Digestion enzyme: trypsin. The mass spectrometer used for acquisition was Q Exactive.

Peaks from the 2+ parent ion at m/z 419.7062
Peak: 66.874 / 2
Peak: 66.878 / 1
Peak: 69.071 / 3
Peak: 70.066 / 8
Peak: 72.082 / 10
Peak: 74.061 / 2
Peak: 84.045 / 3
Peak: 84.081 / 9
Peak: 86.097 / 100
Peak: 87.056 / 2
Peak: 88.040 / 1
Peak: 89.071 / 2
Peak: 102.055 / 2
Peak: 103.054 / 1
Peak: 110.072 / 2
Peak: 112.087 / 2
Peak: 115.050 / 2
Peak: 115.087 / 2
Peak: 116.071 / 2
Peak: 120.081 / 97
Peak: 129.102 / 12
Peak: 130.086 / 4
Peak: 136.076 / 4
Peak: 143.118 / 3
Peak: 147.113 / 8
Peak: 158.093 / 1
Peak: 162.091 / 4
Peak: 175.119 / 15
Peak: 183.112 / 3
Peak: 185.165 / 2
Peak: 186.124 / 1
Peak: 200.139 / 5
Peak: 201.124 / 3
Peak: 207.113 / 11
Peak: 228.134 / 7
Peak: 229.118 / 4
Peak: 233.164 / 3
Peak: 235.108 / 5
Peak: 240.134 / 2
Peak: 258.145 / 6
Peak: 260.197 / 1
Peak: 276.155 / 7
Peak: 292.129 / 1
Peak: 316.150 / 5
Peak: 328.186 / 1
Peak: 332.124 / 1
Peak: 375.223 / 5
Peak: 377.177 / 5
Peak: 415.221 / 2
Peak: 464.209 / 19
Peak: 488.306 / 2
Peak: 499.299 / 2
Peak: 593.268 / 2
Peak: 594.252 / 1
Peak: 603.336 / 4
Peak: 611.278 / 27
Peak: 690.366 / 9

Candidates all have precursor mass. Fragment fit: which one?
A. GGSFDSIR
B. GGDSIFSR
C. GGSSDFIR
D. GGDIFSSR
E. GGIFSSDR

The answer is E, GGIFSSDR.

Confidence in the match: confident, 99%
Annotation:
175.119,y1
377.177,y3
464.209,y4
611.278,y5
115.050,b2
228.134,b3
158.093,y1-NH3
593.268,y5-H2O
594.252,y5-NH3
87.056,a2
200.139,a3
207.113,int FS-CO
235.108,int FS
86.097,Imm-L/I
88.040,Imm-D
112.087,Imm-R-NH3
120.081,Imm-F